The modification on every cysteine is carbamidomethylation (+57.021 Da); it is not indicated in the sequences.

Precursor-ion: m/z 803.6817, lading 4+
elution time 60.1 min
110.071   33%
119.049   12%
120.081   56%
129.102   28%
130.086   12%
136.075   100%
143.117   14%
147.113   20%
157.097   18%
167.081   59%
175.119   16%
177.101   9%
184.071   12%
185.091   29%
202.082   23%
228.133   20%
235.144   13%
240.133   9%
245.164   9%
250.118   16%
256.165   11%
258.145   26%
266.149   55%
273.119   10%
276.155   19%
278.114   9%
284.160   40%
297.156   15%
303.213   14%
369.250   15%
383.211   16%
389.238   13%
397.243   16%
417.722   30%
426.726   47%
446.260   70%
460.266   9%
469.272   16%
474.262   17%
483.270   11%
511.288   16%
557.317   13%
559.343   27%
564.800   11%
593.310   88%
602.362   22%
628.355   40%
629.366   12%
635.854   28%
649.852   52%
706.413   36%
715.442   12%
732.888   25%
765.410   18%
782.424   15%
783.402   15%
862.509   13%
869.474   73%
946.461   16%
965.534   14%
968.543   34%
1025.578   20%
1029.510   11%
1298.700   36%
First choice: RGFPVAHSIYGIPSVINSANYVYFLGLEK [90%]
Chemical formula: C152H227N37O40 | Calculated mass: 3210.6866 Da | Precursor mass error: +3.4 ppm | Bonds covered: 16 of 28 | Taxon: Homo sapiens | Precursor neutral mass: 3210.698 Da | Order taken from the database: R1-V5, P13-Y21
Assigned peaks:
110.071   33% imm. H
119.049   12% unknown
120.081   56% imm. F
129.102   28% y1-H2O
130.086   12% y1-NH3
136.075   100% imm. Y
143.117   14% unknown
147.113   20% y1
157.097   18% internal PS-CO
167.081   59% internal PS-H2O
175.119   16% unknown
177.101   9% unknown
184.071   12% internal NS-H2O
185.091   29% internal PS
202.082   23% internal NS
228.133   20% internal IN
235.144   13% unknown
240.133   9% unknown
245.164   9% unknown
250.118   16% internal NY-CO
256.165   11% unknown
258.145   26% y2-H2O
266.149   55% internal PSV-H2O
273.119   10% internal NSA
276.155   19% y2
278.114   9% internal NY
284.160   40% internal PSV
297.156   15% unknown
303.213   14% unknown
369.250   15% unknown
383.211   16% b7++
389.238   13% y3
397.243   16% internal IPSV
417.722   30% b8-H2O++
426.726   47% b8++
446.260   70% y4
460.266   9% unknown
469.272   16% unknown
474.262   17% b9-H2O++
483.270   11% b9++
511.288   16% internal PSVIN
557.317   13% b5
559.343   27% y5
564.800   11% b10++
593.310   88% b11++
602.362   22% unknown
628.355   40% b6
629.366   12% unknown
635.854   28% unknown
649.852   52% b12++
706.413   36% y6
715.442   12% unknown
732.888   25% b14-H2O++
765.410   18% b7
782.424   15% b15-H2O++
783.402   15% unknown
862.509   13% unknown
869.474   73% y7
946.461   16% unknown
965.534   14% b9
968.543   34% y8
1025.578   20% unknown
1029.510   11% unknown
1298.700   36% b12

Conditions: Sampled organism(s): Homo sapiens. Digest: trypsin. The method of fragmentation was HCD.